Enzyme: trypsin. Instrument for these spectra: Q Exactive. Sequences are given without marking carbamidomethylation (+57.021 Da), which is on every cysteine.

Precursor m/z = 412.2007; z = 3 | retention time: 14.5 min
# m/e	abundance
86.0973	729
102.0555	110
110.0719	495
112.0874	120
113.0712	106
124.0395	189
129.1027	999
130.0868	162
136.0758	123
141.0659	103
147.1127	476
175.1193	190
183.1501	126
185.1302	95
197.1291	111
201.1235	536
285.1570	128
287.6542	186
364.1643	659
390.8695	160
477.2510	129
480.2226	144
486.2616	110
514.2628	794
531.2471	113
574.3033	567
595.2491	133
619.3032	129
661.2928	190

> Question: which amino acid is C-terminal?
Lysine, i.e. K.

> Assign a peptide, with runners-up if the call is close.
VREEM[Oxidation]PLGCK
Confidence: 99%
Could also be: -

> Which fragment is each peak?
147.1127,y1
364.1643,y3
477.2510,y4
574.3033,y5
287.6542,y5++
514.2628,b4
661.2928,b5
129.1027,y1-H2O
130.0868,y1-NH3
390.8695,p-CH4SO+++
86.0973,immonium L/I
102.0555,immonium E
112.0874,immonium R-NH3

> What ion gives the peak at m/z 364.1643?
The ion observed at m/z 364.1643 is y3. It represents the last 3 residues (GCK), charge 1+.

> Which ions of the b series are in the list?
b4 and b5.

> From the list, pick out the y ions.
y1, y3, y4 and y5.